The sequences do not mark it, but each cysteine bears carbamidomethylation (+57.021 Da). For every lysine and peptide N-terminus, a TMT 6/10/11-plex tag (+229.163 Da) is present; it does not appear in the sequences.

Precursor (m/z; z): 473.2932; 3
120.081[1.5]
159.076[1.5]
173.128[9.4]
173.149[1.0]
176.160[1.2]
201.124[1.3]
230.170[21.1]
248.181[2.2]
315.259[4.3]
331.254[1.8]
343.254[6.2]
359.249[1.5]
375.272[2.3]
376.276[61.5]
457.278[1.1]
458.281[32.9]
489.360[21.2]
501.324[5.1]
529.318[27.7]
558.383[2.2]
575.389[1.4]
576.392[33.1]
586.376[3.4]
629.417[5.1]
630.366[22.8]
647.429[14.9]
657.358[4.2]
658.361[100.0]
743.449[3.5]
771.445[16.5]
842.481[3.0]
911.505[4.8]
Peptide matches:
- IDAEIASLK, probability 99%
Share of listed intensity explained: 95%
Backbone bonds with an ion: 8 of 8
Taxon: Homo sapiens
Order taken from the database: none
Labelled peaks: int AS at 159.08, int SL-CO at 173.13, int SL at 201.12, whole tag at 230.17, a1+ at 315.26, b1+ at 343.25, y1-NH3+ at 359.25, y1+ at 376.28, b2+ at 458.28, y2+ at 489.36, a3+ at 501.32, b3+ at 529.32, y3-H2O+ at 558.38, y3+ at 576.39, y4-H2O+ at 629.42, a4+ at 630.37, y4+ at 647.43, b4+ at 658.36, a5+ at 743.45, b5+ at 771.45, b6+ at 842.48, b7-H2O+ at 911.51

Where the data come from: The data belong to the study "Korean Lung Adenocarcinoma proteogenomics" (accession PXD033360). The sample comes from Homo sapiens. Experimental condition: material: lung tissue; clinical group: never-smoker lung adenocarcinoma without EGFR or ALK alteration; extract: tryptic peptides, high-pH reversed-phase fraction, global proteome; fraction: 20. Digested with trypsin. Measured on Q Exactive (HCD).